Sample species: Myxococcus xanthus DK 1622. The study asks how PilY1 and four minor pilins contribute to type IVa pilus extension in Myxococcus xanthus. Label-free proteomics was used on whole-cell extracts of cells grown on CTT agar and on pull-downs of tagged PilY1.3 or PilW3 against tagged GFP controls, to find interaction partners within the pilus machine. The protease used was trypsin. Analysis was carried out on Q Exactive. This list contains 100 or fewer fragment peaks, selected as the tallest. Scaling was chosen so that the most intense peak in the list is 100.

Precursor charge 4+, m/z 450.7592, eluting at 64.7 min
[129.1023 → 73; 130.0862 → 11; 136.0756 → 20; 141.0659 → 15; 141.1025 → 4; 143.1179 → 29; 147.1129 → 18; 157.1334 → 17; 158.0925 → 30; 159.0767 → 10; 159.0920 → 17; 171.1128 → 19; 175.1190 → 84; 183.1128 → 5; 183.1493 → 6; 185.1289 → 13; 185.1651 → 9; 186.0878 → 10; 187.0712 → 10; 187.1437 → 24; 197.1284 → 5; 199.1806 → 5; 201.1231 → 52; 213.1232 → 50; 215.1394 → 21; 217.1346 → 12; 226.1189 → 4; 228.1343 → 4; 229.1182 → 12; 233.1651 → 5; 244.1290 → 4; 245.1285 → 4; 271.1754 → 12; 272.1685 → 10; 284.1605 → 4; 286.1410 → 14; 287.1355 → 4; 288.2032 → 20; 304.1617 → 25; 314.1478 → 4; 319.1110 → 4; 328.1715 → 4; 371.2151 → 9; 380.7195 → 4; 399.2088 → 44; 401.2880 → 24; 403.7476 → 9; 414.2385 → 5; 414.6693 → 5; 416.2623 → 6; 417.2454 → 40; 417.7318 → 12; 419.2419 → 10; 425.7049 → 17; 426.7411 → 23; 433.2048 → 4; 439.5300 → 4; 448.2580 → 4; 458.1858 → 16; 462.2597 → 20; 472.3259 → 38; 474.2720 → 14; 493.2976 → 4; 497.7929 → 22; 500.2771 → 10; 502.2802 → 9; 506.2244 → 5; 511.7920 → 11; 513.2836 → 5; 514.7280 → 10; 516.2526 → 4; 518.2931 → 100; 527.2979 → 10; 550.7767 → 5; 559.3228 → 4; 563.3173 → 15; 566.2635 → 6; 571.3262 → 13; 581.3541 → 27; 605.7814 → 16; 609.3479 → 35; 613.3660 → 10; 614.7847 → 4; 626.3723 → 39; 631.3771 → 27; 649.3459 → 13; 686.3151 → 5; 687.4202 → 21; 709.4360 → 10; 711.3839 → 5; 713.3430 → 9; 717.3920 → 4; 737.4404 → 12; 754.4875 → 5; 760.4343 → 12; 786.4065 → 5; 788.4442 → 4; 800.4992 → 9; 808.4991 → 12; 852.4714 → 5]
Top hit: RGGGAPLKDAVFLTLER (confident, 99%)
Mods: none
Theoretical neutral mass: 1799.0054 Da
Mass error: +1.3 ppm
Explained intensity: 38%
Bond coverage: 12 of 16
Neutral mass: 1799.008 Da
Residues the ladder does not order: R1-G4, P6-L7
Ions assigned:
| m/z | ion |
|---|---|
| 158.0925 | y1-NH3 |
| 175.1190 | y1 |
| 186.0878 | GGA internal |
| 226.1189 | GAP internal |
| 286.1410 | DAV internal |
| 287.1355 | y2-NH3 |
| 304.1617 | y2 |
| 328.1715 | b4 |
| 371.2151 | a5 |
| 380.7195 | y6-H2O 2+ |
| 399.2088 | b5 |
| 417.2454 | y3 |
| 417.7318 | b9-H2O 2+ |
| 426.7411 | b9 2+ |
| 462.2597 | b10 2+ |
| 500.2771 | y4-H2O |
| 511.7920 | b11 2+ |
| 518.2931 | y4 |
| 581.3541 | a7 |
| 609.3479 | b7 |
| 613.3660 | y5-H2O |
| 631.3771 | y5 |
| 737.4404 | b8 |
| 760.4343 | y6-H2O |
| 852.4714 | b9 |